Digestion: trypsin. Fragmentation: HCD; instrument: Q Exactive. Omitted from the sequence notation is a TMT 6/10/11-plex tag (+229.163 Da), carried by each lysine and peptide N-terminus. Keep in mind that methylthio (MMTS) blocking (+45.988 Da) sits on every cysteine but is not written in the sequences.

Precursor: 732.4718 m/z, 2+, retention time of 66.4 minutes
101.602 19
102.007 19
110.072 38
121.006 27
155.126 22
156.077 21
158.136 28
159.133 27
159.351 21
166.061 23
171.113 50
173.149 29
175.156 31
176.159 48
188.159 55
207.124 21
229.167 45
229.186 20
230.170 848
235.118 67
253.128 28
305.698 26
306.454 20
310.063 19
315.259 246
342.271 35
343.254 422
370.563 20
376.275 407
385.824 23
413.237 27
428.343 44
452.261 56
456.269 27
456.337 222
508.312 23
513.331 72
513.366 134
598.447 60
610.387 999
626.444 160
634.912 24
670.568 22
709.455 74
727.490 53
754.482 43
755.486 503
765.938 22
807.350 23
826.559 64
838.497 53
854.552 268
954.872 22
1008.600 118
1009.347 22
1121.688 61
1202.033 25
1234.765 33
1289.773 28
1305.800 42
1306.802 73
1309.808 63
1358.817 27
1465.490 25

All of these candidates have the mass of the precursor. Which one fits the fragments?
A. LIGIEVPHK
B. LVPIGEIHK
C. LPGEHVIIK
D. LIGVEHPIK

The peptide is LIGIEVPHK (A). Series b and y, matched ions: 12 for A, 4 for B, 3 for C and 6 for D.

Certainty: very strong
Assignments: y1 (376.275) | y2 (513.331) | y3 (610.387) | y4 (709.455) | y5 (838.497) | y7 (1008.600) | y8 (1121.688) | b1 (343.254) | b2 (456.337) | b4 (626.444) | b5 (755.486) | b6 (854.552) | a1 (315.259) | a2 (428.343) | a4 (598.447) | a5 (727.490) | a6 (826.559) | internal IG (171.113) | internal PH-CO (207.124) | internal PH (235.118) | internal IGIE (413.237) | immonium H (110.072) | tag ion (230.170)